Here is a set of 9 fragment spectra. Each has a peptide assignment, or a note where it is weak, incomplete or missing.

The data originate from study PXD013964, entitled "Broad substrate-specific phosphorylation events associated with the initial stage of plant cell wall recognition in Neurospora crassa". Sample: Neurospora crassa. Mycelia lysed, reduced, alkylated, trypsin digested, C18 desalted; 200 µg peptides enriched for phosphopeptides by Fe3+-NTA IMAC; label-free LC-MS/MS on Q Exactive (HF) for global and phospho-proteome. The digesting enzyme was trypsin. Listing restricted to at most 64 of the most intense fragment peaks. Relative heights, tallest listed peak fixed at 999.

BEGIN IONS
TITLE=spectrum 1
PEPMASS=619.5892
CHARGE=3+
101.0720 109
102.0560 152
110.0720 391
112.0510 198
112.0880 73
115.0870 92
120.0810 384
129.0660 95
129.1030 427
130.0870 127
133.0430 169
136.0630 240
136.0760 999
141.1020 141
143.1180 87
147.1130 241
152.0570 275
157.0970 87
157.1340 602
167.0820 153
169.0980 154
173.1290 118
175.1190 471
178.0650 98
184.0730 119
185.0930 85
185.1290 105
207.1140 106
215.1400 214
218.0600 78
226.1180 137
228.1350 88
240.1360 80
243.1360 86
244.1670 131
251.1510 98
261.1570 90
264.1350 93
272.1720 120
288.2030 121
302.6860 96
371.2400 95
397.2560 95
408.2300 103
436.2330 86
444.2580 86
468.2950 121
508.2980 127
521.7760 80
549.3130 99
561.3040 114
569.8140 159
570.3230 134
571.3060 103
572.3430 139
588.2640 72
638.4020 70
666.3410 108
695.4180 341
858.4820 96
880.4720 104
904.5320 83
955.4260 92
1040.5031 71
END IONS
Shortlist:
1) S(ph)GTS(ph)YGAGSAYGGIAHLK: 0.20
2) SGTS(ph)YGAGS(ph)AYGGIAHLK: 0.15
3) SGT(ph)S(ph)YGAGSAYGGIAHLK: 0.10
4) SGTS(ph)Y(ph)GAGSAYGGIAHLK: 0.10
Localization is not certain.
Explained peaks (top candidate): 110.0720 -> imm. H | 129.1030 -> y1-H2O | 130.0870 -> y1-NH3 | 136.0760 -> imm. Y | 147.1130 -> y1 | 228.1350 -> internal-GGI | 397.2560 -> y3 | 468.2950 -> y4 | 638.4020 -> y6 | 695.4180 -> y7 | 858.4820 -> y8

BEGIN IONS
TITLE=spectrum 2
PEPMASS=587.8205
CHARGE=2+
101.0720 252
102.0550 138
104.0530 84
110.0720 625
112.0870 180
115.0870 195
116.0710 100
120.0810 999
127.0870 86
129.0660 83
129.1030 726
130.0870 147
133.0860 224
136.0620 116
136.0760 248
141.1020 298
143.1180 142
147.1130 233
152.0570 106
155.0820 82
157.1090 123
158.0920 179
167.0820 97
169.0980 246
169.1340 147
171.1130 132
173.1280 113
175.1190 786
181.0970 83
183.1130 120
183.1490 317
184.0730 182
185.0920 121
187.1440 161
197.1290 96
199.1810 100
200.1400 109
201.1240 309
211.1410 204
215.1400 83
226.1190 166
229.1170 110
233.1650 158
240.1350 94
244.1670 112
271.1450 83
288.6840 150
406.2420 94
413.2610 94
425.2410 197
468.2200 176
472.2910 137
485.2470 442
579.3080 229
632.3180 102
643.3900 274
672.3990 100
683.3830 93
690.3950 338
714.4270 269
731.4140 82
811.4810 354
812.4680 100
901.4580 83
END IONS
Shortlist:
1) RVNDFPTAVR: 0.90
Explained intensity: 28%
Protein's organism: Neurospora crassa
Explained peaks: 112.0870 -> imm. R-NH3 | 120.0810 -> imm. F | 157.1090 -> y1-H2O | 158.0920 -> y1-NH3 | 175.1190 -> y1 | 468.2200 -> b4-NH3 | 485.2470 -> b4 | 579.3080 -> prec-NH3 2+ | 632.3180 -> b5 | 690.3950 -> y6 | 901.4580 -> b8

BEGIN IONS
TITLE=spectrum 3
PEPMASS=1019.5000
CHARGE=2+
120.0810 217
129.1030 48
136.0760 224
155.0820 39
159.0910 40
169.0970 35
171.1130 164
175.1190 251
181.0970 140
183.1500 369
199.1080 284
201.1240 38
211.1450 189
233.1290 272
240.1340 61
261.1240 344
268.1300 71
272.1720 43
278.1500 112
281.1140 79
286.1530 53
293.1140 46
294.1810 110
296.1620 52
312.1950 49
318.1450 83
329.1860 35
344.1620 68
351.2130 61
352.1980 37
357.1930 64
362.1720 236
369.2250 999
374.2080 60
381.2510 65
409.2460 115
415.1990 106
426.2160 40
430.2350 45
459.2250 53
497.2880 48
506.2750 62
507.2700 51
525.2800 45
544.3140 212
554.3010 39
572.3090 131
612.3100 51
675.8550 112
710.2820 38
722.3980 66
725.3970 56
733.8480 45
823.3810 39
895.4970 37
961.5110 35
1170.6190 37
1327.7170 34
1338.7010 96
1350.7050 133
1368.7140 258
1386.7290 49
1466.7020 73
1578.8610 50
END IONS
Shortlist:
1) YPTPIPTSSTGILSSS(ph)PPR: 0.90
2) YPTPIPTSSTGILSS(ph)SPPR: 0.05
Localization is not certain.
Explained intensity: 73%
Protein's organism: Neurospora crassa
Explained peaks (top candidate): 136.0760 -> imm. Y | 171.1130 -> internal-GI | 175.1190 -> y1 | 181.0970 -> internal-PT-H2O | 183.1500 -> internal-PI-CO | 199.1080 -> internal-PT | 201.1240 -> internal-LS | 211.1450 -> internal-PI | 233.1290 -> a2 | 261.1240 -> b2 | 272.1720 -> y2 | 278.1500 -> internal-PTP-H2O | 294.1810 -> internal-TPI-H2O | 296.1620 -> internal-PTP | 312.1950 -> internal-TPI | 344.1620 -> b3-H2O | 351.2130 -> y3-H2O | 352.1980 -> y3-NH3 | 362.1720 -> b3 | 369.2250 -> y3 | 409.2460 -> internal-PTPI | 459.2250 -> b4 | 525.2800 -> y5-H3PO4 | 544.3140 -> a5 | 554.3010 -> b5-H2O | 572.3090 -> b5 | 612.3100 -> y6-H3PO4 | 710.2820 -> y6 | 725.3970 -> y7-H3PO4 | 733.8480 -> y14 2+ | 895.4970 -> y9-H3PO4 | 1170.6190 -> y12-H3PO4 | 1368.7140 -> y14-H3PO4 | 1466.7020 -> y14 | 1578.8610 -> y16-H3PO4

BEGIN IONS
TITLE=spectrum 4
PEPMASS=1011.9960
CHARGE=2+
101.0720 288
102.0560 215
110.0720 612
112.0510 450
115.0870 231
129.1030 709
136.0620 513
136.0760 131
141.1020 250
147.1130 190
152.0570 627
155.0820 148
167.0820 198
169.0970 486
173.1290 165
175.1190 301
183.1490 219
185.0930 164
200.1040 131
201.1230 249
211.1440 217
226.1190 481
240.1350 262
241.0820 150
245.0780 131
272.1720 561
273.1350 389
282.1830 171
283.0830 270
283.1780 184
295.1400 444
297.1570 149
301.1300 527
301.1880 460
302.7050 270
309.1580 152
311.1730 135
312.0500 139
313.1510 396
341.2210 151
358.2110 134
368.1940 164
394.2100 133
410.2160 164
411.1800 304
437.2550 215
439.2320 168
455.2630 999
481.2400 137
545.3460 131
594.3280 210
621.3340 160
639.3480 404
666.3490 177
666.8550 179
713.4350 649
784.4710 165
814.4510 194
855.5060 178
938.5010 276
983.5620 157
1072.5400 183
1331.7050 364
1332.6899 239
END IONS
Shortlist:
1) LPAPSQPVS(ph)QPTTPSPGPGK: 0.85
Explained intensity: 36%
Protein's organism: Neurospora crassa
Explained peaks: 101.0720 -> imm. Q | 129.1030 -> y1-H2O | 147.1130 -> y1 | 183.1490 -> a2 | 211.1440 -> b2 | 282.1830 -> b3 | 283.1780 -> y3-H2O | 295.1400 -> internal-PSQ-H2O | 301.1880 -> y3 | 309.1580 -> internal-PGPG | 313.1510 -> internal-PSQ | 358.2110 -> y4 | 455.2630 -> y5 | 481.2400 -> internal-PAPSQ | 594.3280 -> b6 | 621.3340 -> y7-H2O | 639.3480 -> y7 | 666.3490 -> y14-H3PO4 2+ | 666.8550 -> y14-H3PO4 2+ iso1 | 938.5010 -> y10 | 1331.7050 -> y14-H3PO4

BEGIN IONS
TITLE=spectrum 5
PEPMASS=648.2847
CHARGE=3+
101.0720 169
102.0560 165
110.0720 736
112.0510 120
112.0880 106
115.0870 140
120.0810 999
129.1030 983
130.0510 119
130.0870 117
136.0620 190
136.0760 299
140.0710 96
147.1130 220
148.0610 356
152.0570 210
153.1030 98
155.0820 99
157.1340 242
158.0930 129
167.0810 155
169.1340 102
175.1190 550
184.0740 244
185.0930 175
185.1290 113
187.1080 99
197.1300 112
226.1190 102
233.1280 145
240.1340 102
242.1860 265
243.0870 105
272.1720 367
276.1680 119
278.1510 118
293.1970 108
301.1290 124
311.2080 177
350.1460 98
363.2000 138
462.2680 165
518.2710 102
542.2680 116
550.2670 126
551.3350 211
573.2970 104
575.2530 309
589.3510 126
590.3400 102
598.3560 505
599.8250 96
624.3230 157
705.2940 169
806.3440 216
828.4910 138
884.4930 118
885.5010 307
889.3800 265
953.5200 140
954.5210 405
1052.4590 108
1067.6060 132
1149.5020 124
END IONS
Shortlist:
1) ETHSKLPYT(ph)TY(ph)VSTR: 0.90
Explained intensity: 28%
Protein's organism: Neurospora crassa
Explained peaks: 102.0560 -> a1 | 110.0720 -> imm. H | 112.0880 -> imm. R-NH3 | 136.0760 -> imm. Y | 158.0930 -> y1-NH3 | 175.1190 -> y1 | 276.1680 -> y2 | 350.1460 -> b3-H2O | 363.2000 -> y3 | 462.2680 -> y4 | 575.2530 -> y9-H3PO4 2+ | 705.2940 -> y5 | 806.3440 -> y6 | 889.3800 -> y7-H3PO4 | 1052.4590 -> y8-H3PO4 | 1149.5020 -> y9-H3PO4

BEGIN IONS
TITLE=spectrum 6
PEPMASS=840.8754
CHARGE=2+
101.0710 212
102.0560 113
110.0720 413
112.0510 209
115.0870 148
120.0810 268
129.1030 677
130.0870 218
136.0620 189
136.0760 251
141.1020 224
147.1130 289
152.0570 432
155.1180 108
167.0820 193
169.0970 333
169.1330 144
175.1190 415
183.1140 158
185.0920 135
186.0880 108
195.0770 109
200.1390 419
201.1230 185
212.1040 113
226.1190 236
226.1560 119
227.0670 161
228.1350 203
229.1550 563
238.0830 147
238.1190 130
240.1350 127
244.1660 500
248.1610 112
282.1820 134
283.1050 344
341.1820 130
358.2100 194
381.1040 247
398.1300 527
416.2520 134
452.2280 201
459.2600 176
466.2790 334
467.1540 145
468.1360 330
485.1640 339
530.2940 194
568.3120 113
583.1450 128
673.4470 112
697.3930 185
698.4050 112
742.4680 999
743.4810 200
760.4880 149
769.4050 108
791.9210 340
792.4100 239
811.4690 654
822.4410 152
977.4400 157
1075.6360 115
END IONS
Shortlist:
1) (ac)-GS(ph)NDSSSLPALATNPK: 0.85
2) (ac)-GSNDS(ph)SSLPALATNPK: 0.10
Localization is not certain.
Explained intensity: 32%
Protein's organism: Neurospora crassa
Explained peaks (top candidate): 129.1030 -> y1-H2O | 130.0870 -> y1-NH3 | 147.1130 -> y1 | 226.1560 -> y2-H2O | 244.1660 -> y2 | 282.1820 -> internal-LPA | 283.1050 -> b3-H3PO4 | 341.1820 -> y3-NH3 | 358.2100 -> y3 | 398.1300 -> b4-H3PO4 | 459.2600 -> y4 | 485.1640 -> b5-H3PO4 | 530.2940 -> y5 | 568.3120 -> internal-PALATN | 583.1450 -> b5 | 697.3930 -> y7-NH3 | 811.4690 -> y8

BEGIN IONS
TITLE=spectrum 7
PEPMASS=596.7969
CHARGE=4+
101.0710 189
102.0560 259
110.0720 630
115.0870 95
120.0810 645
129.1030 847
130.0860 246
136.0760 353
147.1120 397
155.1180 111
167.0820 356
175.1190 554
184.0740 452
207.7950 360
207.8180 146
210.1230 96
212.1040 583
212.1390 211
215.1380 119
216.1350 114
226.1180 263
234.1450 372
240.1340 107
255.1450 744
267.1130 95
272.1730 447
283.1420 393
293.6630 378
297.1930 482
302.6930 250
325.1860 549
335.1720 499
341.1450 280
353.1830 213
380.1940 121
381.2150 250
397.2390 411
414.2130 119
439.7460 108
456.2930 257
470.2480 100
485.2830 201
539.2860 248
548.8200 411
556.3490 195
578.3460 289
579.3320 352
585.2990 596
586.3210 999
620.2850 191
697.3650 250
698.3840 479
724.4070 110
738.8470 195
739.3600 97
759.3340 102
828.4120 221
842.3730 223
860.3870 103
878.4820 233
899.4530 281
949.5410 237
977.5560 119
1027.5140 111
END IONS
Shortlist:
1) RLSQVAS(ph)PGVPNAQAMLNHASR: 0.85
Explained intensity: 15%
Protein's organism: Neurospora crassa
Explained peaks: 101.0710 -> imm. Q | 110.0720 -> imm. H | 175.1190 -> y1 | 439.7460 -> b9-H3PO4 2+ | 470.2480 -> y4 | 485.2830 -> b4 | 724.4070 -> b7-H3PO4 | 828.4120 -> y7 | 878.4820 -> b9-H3PO4 | 899.4530 -> y8 | 977.5560 -> b10-H3PO4 | 1027.5140 -> y9

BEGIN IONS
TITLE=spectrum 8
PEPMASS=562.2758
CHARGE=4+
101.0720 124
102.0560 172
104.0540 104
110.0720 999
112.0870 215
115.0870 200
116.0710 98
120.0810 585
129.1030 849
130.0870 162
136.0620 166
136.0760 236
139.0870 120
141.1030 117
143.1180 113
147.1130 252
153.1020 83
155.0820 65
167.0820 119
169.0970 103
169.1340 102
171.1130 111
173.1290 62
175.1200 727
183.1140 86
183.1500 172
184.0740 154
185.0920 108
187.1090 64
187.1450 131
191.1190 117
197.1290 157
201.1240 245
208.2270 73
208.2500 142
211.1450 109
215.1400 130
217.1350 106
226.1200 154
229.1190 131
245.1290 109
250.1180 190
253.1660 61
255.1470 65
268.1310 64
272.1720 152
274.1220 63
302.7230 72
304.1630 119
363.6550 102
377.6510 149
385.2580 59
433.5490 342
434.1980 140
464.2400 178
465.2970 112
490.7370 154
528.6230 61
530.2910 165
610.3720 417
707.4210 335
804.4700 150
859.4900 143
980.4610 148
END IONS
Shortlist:
1) SSHMSSHILPST(ph)PPPPQLPR: 0.60
2) SSHMSSHILPS(ph)TPPPPQLPR: 0.30
Localization is not certain.
Protein's organism: Neurospora crassa
Explained peaks (top candidate): 101.0720 -> imm. Q | 104.0540 -> imm. M | 110.0720 -> imm. H | 112.0870 -> imm. R-NH3 | 175.1200 -> y1 | 255.1470 -> y2-NH3 | 272.1720 -> y2 | 377.6510 -> b7 2+ | 385.2580 -> y3 | 434.1980 -> b8 2+ | 490.7370 -> b9 2+ | 610.3720 -> y5 | 707.4210 -> y6 | 804.4700 -> y7 | 980.4610 -> b9

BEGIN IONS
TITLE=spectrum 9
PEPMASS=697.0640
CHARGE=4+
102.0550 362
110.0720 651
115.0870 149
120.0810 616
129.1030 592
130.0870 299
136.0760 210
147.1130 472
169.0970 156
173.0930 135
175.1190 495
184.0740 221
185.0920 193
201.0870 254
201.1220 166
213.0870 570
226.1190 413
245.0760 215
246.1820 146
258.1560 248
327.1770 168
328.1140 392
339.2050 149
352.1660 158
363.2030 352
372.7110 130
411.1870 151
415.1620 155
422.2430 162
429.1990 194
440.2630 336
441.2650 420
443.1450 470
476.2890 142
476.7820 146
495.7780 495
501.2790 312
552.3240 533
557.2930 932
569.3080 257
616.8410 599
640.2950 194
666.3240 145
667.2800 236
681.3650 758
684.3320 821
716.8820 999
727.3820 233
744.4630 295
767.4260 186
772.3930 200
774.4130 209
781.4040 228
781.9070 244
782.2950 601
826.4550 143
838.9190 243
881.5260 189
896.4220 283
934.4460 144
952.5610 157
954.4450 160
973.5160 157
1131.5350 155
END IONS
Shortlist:
1) RTS(ph)IEDPDDDEAEEIFVSRPTGAR: 0.90
2) RT(ph)SIEDPDDDEAEEIFVSRPTGAR: 0.05
Localization is not certain.
Explained intensity: 55%
Protein's organism: Neurospora crassa
Explained peaks (top candidate): 102.0550 -> imm. E | 120.0810 -> imm. F | 173.0930 -> internal-EA-CO | 175.1190 -> y1 | 185.0920 -> internal-DP-CO | 201.0870 -> internal-EA | 213.0870 -> internal-DP | 245.0760 -> internal-ED | 258.1560 -> b2 | 327.1770 -> b3-H3PO4 | 328.1140 -> internal-DPD | 372.7110 -> y7 2+ | 422.2430 -> y8 2+ | 440.2630 -> b4-H3PO4 | 495.7780 -> y9 2+ | 501.2790 -> y5 | 552.3240 -> y10 2+ | 569.3080 -> b5-H3PO4 | 616.8410 -> y11 2+ | 667.2800 -> b5 | 681.3650 -> y12 2+ | 684.3320 -> b6-H3PO4 | 716.8820 -> y13 2+ | 727.3820 -> y7-NH3 | 772.3930 -> y14-H2O 2+ | 781.4040 -> y14 2+ | 781.9070 -> y14 2+ iso1 | 826.4550 -> y8-NH3 | 838.9190 -> y15 2+ | 896.4220 -> y16 2+ | 973.5160 -> y9-NH3